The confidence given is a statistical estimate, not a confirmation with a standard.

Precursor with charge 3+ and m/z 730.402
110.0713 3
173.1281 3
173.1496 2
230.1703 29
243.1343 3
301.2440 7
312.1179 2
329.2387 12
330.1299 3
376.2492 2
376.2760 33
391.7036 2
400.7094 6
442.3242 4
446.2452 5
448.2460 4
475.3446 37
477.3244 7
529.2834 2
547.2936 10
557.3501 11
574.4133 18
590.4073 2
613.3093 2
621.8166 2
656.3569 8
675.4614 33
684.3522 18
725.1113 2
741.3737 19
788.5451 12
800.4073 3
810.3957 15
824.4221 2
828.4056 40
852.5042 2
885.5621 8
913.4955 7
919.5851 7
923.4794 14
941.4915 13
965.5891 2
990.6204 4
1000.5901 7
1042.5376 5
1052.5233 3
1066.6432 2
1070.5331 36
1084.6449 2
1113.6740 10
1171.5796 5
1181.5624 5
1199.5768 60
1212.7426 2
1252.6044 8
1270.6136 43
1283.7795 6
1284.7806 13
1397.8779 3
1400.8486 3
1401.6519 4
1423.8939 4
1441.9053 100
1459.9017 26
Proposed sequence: (tmt)-SETHGSLEEAMLTVVK(tmt) (0.99)
Bond coverage: 14 of 15
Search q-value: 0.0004
Annotated peaks:
110.0713 3 imm(H)
173.1281 3 unknown
173.1496 2 unknown
230.1703 29 whole tag
243.1343 3 int(LE)
301.2440 7 unknown
312.1179 2 int(EEA-H2O)
329.2387 12 unknown
330.1299 3 int(EEA)
376.2492 2 unknown
376.2760 33 y1+
391.7036 2 unknown
400.7094 6 unknown
442.3242 4 unknown
446.2452 5 b2+
448.2460 4 unknown
475.3446 37 y2+
477.3244 7 unknown
529.2834 2 b3-H2O+
547.2936 10 b3+
557.3501 11 unknown
574.4133 18 y3+
590.4073 2 unknown
613.3093 2 unknown
621.8166 2 unknown
656.3569 8 a4+
675.4614 33 y4+
684.3522 18 b4+
725.1113 2 unknown
741.3737 19 b5+
788.5451 12 y5+
800.4073 3 a6+
810.3957 15 b6-H2O+
824.4221 2 unknown
828.4056 40 b6+
852.5042 2 unknown
885.5621 8 unknown
913.4955 7 a7+
919.5851 7 y6+
923.4794 14 b7-H2O+
941.4915 13 b7+
965.5891 2 unknown
990.6204 4 y7+
1000.5901 7 unknown
1042.5376 5 a8+
1052.5233 3 b8-H2O+
1066.6432 2 unknown
1070.5331 36 b8+
1084.6449 2 unknown
1113.6740 10 unknown
1171.5796 5 a9+
1181.5624 5 b9-H2O+
1199.5768 60 b9+
1212.7426 2 unknown
1252.6044 8 b10-H2O+
1270.6136 43 b10+
1283.7795 6 unknown
1284.7806 13 unknown
1397.8779 3 unknown
1400.8486 3 unknown
1401.6519 4 b11+
1423.8939 4 unknown
1441.9053 100 unknown
1459.9017 26 unknown

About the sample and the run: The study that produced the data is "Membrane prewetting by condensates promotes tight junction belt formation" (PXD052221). Biological source: Canis lupus familiaris. Sample details: strain: MDCK-II. Peptides were produced with trypsin as the protease. For these measurements the instrument was Orbitrap Fusion Lumos.